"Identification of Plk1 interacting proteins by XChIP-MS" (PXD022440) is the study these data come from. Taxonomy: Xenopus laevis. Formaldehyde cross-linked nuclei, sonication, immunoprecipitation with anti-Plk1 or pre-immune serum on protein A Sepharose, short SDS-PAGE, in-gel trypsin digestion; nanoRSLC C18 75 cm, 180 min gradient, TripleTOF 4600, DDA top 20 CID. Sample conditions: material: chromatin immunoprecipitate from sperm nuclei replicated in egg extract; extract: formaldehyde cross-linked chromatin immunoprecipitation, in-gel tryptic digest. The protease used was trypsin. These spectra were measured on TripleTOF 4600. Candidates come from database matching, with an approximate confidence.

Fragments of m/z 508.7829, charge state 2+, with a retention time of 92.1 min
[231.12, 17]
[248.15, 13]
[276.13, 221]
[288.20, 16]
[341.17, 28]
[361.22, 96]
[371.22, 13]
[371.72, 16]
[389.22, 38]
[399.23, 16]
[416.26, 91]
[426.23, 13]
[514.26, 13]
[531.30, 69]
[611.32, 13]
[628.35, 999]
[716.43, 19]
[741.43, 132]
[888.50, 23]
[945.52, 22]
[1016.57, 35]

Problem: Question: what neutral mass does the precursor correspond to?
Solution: The expression (m/z − 1.00728) × 2 evaluates to 1015.551 Da.

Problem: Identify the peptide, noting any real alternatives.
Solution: AGFLPDQLR - 99%

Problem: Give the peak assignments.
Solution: 628.35 -> y5; 276.13 -> b3; 741.43 -> y6; 416.26 -> y3; 531.30 -> y4; 389.22 -> b4; 888.50 -> y7; 945.52 -> y8; 288.20 -> y2; 399.23 -> y3-NH3; 514.26 -> y4-NH3; 371.22 -> y6++; 611.32 -> y5-NH3

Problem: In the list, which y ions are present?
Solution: y2, y3, y4, y5, y6, y7 and y8.

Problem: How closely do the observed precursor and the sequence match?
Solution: Calc. m/z 508.7798, error +6.1 ppm.

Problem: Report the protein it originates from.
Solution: Large ribosomal subunit protein mL37 (mrpl37.L, A2BD80), residues 296 to 304; it is shared, with other genes numbering 1.